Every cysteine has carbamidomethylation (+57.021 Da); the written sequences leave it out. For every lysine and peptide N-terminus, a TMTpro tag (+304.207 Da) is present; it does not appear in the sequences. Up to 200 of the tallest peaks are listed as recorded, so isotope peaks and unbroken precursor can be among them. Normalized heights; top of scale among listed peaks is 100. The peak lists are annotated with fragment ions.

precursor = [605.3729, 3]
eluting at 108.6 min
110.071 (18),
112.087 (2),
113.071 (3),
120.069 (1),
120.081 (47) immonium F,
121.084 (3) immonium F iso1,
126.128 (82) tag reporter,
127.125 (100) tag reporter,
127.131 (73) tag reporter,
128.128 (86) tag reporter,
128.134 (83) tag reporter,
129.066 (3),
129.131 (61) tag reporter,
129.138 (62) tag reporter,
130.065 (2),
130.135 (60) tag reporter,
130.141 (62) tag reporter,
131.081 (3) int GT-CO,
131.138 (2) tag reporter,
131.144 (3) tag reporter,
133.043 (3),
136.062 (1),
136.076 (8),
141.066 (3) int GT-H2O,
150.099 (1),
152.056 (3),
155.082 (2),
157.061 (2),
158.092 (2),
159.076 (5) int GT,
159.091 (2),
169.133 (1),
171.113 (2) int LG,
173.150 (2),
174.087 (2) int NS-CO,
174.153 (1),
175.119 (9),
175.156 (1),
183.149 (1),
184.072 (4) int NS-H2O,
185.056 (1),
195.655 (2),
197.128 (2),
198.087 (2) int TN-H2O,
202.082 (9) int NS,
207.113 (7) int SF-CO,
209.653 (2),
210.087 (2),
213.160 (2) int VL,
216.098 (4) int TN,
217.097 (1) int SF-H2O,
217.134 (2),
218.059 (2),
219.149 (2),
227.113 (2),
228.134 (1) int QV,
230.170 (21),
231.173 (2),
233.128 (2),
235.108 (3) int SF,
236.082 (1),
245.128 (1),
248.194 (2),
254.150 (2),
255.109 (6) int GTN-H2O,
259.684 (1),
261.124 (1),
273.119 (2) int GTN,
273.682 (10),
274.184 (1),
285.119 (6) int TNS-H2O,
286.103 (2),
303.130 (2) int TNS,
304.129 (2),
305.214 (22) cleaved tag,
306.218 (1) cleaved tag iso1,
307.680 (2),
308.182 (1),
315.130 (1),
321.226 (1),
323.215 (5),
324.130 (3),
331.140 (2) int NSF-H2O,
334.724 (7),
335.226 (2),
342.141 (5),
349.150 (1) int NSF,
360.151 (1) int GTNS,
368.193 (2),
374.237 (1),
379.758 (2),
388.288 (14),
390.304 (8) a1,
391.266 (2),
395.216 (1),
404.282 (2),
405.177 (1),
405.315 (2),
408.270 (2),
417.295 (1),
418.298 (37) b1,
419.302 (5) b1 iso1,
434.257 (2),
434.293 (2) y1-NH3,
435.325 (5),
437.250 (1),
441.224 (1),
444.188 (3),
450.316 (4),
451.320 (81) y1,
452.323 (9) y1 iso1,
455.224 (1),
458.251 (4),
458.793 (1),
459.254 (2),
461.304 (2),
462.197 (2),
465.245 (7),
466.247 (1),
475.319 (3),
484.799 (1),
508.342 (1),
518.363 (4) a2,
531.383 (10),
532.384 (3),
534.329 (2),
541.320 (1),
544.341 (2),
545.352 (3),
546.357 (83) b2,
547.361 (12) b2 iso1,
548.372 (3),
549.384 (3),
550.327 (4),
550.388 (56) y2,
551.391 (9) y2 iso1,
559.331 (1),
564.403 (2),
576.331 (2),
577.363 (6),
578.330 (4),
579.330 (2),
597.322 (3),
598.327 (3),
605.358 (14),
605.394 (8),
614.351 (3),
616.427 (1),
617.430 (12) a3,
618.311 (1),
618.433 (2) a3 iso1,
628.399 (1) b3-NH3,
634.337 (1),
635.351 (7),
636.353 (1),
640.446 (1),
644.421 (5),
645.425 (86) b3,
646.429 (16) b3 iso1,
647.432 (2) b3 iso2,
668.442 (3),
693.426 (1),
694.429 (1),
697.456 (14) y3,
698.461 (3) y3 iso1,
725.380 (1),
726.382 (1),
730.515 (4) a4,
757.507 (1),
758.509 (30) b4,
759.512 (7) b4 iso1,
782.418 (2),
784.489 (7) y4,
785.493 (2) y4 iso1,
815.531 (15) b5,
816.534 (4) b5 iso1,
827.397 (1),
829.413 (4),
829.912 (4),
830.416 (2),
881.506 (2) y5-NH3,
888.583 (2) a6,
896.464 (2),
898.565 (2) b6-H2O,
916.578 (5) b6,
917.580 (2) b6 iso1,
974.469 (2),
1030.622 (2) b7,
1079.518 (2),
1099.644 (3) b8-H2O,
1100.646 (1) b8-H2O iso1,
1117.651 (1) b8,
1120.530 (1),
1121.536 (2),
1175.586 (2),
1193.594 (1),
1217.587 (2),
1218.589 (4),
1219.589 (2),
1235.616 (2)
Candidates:
1. LQVLGTNSFVK - 99%
Calculated monoisotopic mass: 1813.0959 Da; Mass error: +0.6 ppm; Cleavages seen: 10 of 10; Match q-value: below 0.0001; Organism: Homo sapiens; Measured neutral mass: 1813.097 Da

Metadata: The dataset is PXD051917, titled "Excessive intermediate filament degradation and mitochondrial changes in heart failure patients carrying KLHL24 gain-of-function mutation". The sample was obtained from Homo sapiens. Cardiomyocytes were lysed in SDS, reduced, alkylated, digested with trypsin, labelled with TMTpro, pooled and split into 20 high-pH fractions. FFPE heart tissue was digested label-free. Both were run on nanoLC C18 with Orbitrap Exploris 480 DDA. Protein cleavage by trypsin. Data were collected with HCD fragmentation on Orbitrap Exploris 480.